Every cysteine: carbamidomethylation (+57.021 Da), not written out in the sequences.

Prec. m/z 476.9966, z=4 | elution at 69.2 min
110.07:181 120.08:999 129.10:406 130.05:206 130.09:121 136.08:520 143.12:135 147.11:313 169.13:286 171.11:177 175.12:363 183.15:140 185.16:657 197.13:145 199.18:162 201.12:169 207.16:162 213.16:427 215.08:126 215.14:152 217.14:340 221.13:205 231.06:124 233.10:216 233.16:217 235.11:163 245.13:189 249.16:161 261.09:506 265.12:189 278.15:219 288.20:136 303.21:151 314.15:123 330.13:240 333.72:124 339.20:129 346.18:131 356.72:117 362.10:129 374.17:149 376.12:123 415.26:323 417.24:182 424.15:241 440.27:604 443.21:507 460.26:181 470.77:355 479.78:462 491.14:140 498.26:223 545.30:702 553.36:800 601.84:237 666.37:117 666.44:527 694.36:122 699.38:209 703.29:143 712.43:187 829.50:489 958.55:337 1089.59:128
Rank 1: IVDDMELMEYLIHRK (confidence 99%)
Backbone bonds with an ion: 11 of 14
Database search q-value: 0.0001
Observed mass: 1903.957 Da
Ions assigned: imm. H at 110.07, y1-H2O at 129.10, y1-NH3 at 130.09, imm. Y at 136.08, y1 at 147.11, a2 at 185.16, b2 at 213.16, LM-CO internal at 217.14, DD internal at 231.06, ME-CO internal at 233.10, LM internal at 245.13, ME internal at 261.09, y2 at 303.21, VDD internal at 330.13, y5 2+ at 333.72, DDM internal at 362.10, MEL internal at 374.17, DME internal at 376.12, y6 2+ at 415.26, MEY internal at 424.15, y3 at 440.27, b4 at 443.21, y7-H2O 2+ at 470.77, y7 2+ at 479.78, DDME internal at 491.14, y8 2+ at 545.30, y4 at 553.36, y9 2+ at 601.84, y5 at 666.44, b6 at 703.29, y6 at 829.50, y7 at 958.55, y8 at 1089.59

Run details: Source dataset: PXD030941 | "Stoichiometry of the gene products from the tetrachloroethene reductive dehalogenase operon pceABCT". Sample source (organism): Dehalobacter restrictus. Proteins were digested with trypsin. Run on Orbitrap Exploris 480, fragmented with HCD.